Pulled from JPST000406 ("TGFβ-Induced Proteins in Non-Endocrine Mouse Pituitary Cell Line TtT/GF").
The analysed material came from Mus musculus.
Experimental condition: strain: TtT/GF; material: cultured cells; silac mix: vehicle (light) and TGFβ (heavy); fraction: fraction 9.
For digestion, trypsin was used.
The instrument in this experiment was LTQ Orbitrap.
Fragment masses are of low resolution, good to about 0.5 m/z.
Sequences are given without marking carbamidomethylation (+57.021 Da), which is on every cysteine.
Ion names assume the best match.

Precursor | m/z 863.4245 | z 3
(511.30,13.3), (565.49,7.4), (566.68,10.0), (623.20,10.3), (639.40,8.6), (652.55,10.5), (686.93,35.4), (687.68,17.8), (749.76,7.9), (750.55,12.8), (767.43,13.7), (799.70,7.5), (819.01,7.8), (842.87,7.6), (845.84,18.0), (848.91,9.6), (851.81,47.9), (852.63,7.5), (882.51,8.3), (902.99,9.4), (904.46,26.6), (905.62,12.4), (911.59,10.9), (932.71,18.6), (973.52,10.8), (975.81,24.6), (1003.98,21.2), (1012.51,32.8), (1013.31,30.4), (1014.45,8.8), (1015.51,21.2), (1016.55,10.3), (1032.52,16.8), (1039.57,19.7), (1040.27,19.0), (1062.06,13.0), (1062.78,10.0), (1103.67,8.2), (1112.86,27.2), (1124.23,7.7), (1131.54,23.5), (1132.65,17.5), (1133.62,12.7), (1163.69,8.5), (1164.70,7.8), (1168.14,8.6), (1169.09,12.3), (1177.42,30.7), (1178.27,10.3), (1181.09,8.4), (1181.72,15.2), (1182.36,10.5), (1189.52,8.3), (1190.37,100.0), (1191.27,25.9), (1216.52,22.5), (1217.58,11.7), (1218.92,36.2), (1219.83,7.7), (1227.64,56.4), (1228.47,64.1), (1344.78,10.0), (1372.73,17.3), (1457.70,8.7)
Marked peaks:
b(20)^2: 1190.37
y(21)^2: 1227.64
b(21)^2: 1218.92
y(12)^2: 686.93
y(17)^2: 1012.51
y(20)^2: 1177.42
y(19)^2: 1112.86
y(7): 904.46
b(17)^2: 975.81
y(9): 1131.54
b(10): 1216.52
y(8)-NH3: 1015.51
b(18)^2: 1039.57
y(16)^2: 932.71
y(12): 1372.73
y(8): 1032.52
y(6): 767.43
y(4): 511.30
y(18)^2: 1062.06
y(7) 13C: 905.62
b(10) 13C: 1217.58
b(16)^2: 911.59
b(8): 973.52
y(8)-NH3 13C: 1016.55
b(12): 1344.78
b(13): 1457.70
y(5): 639.40
b(20)-H2O^2: 1181.09
y(19)-H2O^2: 1103.67
y(21)^3: 819.01
b(15)^2: 842.87
b(5): 565.49
ID: K[Label:13C(6)]TETVCTFQDGALVQHQQWDGK[Label:13C(6)]
Chance of being right: 0.99
Elemental formula: C99[13C]12H170N32O37S
Calculated mass: 2587.2528 Da
Precursor mass error: -0.4 ppm
Explained intensity: 58%
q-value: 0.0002
From protein: Fatty acid-binding protein 5 (Fabp5, Q05816)
Location: 82-103
Species: Mus musculus
Neutral mass: 2587.252 Da
Order taken from the database: T7-F8, Q9-D10, G11-A12, W19-D20